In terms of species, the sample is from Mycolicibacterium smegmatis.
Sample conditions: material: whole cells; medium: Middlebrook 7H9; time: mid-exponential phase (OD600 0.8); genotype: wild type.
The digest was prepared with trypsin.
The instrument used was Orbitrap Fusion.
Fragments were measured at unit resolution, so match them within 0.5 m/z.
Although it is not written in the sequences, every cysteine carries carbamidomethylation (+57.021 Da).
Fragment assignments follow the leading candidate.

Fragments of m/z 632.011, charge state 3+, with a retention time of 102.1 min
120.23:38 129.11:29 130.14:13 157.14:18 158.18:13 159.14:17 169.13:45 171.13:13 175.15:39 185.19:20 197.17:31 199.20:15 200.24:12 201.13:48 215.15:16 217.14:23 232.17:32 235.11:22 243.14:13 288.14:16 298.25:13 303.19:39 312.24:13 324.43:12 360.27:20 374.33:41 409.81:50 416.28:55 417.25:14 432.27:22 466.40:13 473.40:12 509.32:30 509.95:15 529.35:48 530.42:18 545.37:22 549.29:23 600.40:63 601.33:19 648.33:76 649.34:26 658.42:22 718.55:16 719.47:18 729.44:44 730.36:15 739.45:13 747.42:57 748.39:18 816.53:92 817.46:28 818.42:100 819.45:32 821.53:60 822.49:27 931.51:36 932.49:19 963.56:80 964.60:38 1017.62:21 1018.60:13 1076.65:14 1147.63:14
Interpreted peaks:
m/z 120.23: imm. F
m/z 157.14: y1-H2O+
m/z 175.15: y1+
m/z 215.15: y2-NH3+
m/z 217.14: b2-H2O+
m/z 232.17: y2+
m/z 235.11: b2+
m/z 303.19: y3+
m/z 374.33: b8++
m/z 409.81: b9++
m/z 416.28: y4+
m/z 417.25: y4+ isotope
m/z 466.40: b10++
m/z 473.40: y9-H2O++
m/z 529.35: y5+
m/z 530.42: y5+ isotope
m/z 549.29: b6+
m/z 600.40: y6+
m/z 601.33: y6+ isotope
m/z 648.33: b7+
m/z 649.34: b7+ isotope
m/z 729.44: y7+
m/z 730.36: y7+ isotope
m/z 747.42: b8+
m/z 748.39: b8+ isotope
m/z 816.53: y8+
m/z 817.46: y8+ isotope
m/z 818.42: b9+
m/z 819.45: b9+ isotope
m/z 931.51: b10+
m/z 932.49: b10+ isotope
m/z 963.56: y9+
m/z 964.60: y9+ isotope
m/z 1076.65: y10+
m/z 1147.63: y11+
First choice: PHGEAGVVAIFSEALLAGR 99%
Elemental formula: C85H136N24O25
Monoisotopic mass: 1893.0108 Da
Explained intensity: 67%
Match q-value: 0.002
Species: Mycolicibacterium smegmatis
Measured neutral mass: 1893.011 Da
Cleavage: one end was not made by the enzyme